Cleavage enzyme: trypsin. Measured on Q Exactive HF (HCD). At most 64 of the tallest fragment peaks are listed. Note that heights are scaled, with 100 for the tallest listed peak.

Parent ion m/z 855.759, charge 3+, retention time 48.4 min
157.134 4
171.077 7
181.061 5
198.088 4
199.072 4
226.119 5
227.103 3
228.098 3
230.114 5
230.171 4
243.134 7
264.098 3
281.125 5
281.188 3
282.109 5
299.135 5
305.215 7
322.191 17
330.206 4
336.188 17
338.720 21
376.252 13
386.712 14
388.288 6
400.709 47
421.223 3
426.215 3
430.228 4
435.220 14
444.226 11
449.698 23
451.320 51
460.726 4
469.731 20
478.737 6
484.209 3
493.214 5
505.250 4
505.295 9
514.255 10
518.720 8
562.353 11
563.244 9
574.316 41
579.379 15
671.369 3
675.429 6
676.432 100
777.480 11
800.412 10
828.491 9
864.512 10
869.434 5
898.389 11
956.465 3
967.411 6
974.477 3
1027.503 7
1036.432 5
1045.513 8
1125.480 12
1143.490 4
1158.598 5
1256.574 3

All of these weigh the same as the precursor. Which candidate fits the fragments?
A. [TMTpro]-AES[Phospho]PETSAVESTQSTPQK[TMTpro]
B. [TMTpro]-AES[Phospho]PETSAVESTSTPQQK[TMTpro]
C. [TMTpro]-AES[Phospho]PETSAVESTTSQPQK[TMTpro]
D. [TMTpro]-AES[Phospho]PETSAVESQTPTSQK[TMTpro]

It is A, [TMTpro]-AES[Phospho]PETSAVESTQSTPQK[TMTpro].

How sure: 90%
Not ruled out: [TMTpro]-AES[Phospho]PESTAVESTQSTPQK[TMTpro], probability 5%
Annotation for the leading candidate: 451.320 -> y1, 579.379 -> y2, 676.432 -> y3, 338.720 -> y3^2+, 777.480 -> y4, 864.512 -> y5, 376.252 -> b1, 505.295 -> b2, 898.389 -> b5, 1256.574 -> b9, 562.353 -> y2-17, 330.206 -> y3-17^2+, 574.316 -> b3-98, 671.369 -> b4-98, 800.412 -> b5-98, 1158.598 -> b9-98, 226.119 -> internal PQ, 227.103 -> internal PE, 230.114 -> internal TQ, 305.215 -> intact tag